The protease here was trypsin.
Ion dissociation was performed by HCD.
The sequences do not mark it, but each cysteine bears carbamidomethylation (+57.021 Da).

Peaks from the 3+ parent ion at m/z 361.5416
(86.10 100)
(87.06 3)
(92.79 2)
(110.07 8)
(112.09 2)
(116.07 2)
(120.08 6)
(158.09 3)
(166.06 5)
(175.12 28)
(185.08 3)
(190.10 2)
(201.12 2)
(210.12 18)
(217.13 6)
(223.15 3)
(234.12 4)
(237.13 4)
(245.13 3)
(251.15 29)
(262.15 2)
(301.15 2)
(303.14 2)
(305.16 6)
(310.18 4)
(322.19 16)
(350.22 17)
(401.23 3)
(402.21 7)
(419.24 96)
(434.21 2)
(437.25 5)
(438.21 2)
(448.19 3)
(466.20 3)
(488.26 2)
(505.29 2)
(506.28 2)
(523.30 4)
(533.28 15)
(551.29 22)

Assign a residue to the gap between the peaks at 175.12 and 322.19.
For a gap of 147.07, the match is phenylalanine (F), with residue mass 147.07.

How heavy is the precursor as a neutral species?
1081.603 Da, i.e. (m/z − 1.00728) × 3.

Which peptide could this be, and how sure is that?
LHVSNIPFR (high, 99%)

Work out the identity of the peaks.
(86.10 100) [imm L/I]
(87.06 3) [imm N]
(92.79 2) [n/a]
(110.07 8) [imm H]
(112.09 2) [imm R-NH3]
(116.07 2) [n/a]
(120.08 6) [imm F]
(158.09 3) [y1-NH3]
(166.06 5) [n/a]
(175.12 28) [y1]
(185.08 3) [n/a]
(190.10 2) [n/a]
(201.12 2) [n/a]
(210.12 18) [y3²⁺]
(217.13 6) [int(PF-CO)]
(223.15 3) [a2]
(234.12 4) [n/a]
(237.13 4) [int(HV)]
(245.13 3) [int(PF)]
(251.15 29) [b2]
(262.15 2) [n/a]
(301.15 2) [int(VSN)]
(303.14 2) [n/a]
(305.16 6) [y2-NH3]
(310.18 4) [n/a]
(322.19 16) [y2]
(350.22 17) [b3]
(401.23 3) [y3-H2O]
(402.21 7) [y3-NH3]
(419.24 96) [y3]
(434.21 2) [n/a]
(437.25 5) [b4]
(438.21 2) [int(HVSN)]
(448.19 3) [n/a]
(466.20 3) [n/a]
(488.26 2) [n/a]
(505.29 2) [n/a]
(506.28 2) [n/a]
(523.30 4) [a5]
(533.28 15) [b5-H2O]
(551.29 22) [b5]

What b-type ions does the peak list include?
b2, b3, b4 and b5.

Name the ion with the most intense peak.
Peak at m/z 86.10, assigned imm L/I: the immonium ion of leucine or isoleucine.